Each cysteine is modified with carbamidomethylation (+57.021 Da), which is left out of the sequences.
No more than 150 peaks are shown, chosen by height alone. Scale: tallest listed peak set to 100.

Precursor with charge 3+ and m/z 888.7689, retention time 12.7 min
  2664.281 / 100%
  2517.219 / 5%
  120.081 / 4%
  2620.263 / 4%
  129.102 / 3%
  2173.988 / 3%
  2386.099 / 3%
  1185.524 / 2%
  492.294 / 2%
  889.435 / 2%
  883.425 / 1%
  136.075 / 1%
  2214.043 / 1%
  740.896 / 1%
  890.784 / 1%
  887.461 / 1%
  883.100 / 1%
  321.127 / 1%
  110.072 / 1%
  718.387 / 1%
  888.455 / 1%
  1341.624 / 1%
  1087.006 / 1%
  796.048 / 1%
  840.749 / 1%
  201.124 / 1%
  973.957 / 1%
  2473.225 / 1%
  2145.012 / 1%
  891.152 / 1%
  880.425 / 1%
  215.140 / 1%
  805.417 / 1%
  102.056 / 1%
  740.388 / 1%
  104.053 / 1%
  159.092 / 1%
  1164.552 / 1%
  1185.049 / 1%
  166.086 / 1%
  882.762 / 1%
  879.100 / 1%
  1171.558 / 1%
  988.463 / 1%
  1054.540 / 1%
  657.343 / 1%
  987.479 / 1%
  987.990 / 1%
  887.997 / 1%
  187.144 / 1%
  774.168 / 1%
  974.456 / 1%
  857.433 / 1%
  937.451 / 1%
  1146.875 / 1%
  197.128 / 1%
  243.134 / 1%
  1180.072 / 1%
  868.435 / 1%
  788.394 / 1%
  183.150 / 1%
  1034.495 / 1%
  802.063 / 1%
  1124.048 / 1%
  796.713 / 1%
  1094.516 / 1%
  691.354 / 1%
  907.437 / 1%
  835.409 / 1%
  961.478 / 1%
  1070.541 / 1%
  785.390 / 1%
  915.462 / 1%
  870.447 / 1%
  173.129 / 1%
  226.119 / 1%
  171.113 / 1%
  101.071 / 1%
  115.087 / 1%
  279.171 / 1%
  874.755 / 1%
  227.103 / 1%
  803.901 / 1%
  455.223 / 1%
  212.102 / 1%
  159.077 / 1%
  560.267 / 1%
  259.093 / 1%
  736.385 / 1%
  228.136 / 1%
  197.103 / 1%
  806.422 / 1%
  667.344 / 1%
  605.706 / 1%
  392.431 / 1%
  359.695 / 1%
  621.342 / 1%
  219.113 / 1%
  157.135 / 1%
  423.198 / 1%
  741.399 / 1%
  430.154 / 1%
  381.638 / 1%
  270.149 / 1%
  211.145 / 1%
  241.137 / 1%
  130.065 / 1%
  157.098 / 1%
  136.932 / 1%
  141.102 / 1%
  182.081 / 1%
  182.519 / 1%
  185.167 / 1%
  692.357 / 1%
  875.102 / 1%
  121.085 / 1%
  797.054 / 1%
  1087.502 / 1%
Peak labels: y(1) 166.09, y(2) 279.17, y(4) 492.29, y(6) 718.39, y(6)^2+ 359.70, y(7) 805.42, y(13)^2+ 740.39, y(17)^2+ 987.48, b(2) 321.13, b(5) 691.35, b(7) 907.44, b(9) 1185.52, b(10) 1341.62, b(16)^2+ 973.96, b(18)^2+ 1087.01, y(7)-NH3 788.39, y(19)-NH3 2214.04, y(21)-H2O 2473.23, b(20)-NH3^2+ 1185.05, precursor-H2O^3+ 882.76, precursor 2664.28, E immonium 102.06, M immonium 104.05, F immonium 120.08, Y immonium 136.08, F immonium isotope 121.09, b(5) isotope 692.36, y(7) isotope 806.42, precursor-H2O^3+ isotope 883.10, b(16)^2+ isotope 974.46, b(18)^2+ isotope 1087.50
Proposed peptide: (+42.01)-MFLTRSEYDRGVNTFSPEGRLF 60%

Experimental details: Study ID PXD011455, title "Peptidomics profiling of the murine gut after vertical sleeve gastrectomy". Biological source: Mus musculus. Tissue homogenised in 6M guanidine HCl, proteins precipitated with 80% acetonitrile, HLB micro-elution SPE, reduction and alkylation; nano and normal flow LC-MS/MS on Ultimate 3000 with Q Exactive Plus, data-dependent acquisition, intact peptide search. Digestion protocol: none (no protease).